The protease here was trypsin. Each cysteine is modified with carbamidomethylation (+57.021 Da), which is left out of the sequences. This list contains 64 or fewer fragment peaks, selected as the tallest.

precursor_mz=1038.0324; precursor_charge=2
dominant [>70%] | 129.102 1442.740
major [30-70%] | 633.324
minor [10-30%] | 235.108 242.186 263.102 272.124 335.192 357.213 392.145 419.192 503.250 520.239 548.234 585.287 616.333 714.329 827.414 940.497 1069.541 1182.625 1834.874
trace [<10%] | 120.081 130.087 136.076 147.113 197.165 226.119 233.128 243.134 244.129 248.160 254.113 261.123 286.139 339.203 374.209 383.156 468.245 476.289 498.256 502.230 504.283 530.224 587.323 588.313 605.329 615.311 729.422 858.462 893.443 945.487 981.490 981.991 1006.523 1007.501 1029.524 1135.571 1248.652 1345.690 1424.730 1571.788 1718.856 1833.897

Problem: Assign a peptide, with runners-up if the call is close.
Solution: {"LKDFEPYLEILESYSTK": 0.99}

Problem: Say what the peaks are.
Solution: 120.081 = F immonium; 129.102 = y1-H2O; 130.087 = y1-NH3; 136.076 = Y immonium; 147.113 = y1; 233.128 = int(PY-CO); 235.108 = int(DF-CO); 242.186 = b2; 243.134 = int(LE); 244.129 = int(KD); 248.160 = y2; 261.123 = int(PY); 263.102 = int(DF); 335.192 = y3; 339.203 = b3-H2O; 357.213 = b3; 374.209 = int(PYL); 392.145 = int(DFE); 476.289 = a4; 498.256 = y4; 503.250 = int(EPYL); 504.283 = b4; 520.239 = int(KDFE); 585.287 = y5; 605.329 = a5; 615.311 = b5-H2O; 616.333 = int(PYLEI); 633.324 = b5; 714.329 = y6; 729.422 = int(PYLEIL); 827.414 = y7; 893.443 = b7; 940.497 = y8; 981.490 = y16^2; 981.991 = y16^2 13C; 1006.523 = b8; 1029.524 = parent-NH3^2; 1069.541 = y9; 1135.571 = b9; 1182.625 = y10; 1248.652 = b10; 1345.690 = y11; 1424.730 = y12-H2O; 1442.740 = y12; 1571.788 = y13; 1718.856 = y14

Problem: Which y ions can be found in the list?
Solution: y1, y2, y3, y4, y5, y6, y7, y8, y9, y10, y11, y12, y13, y14 and y16.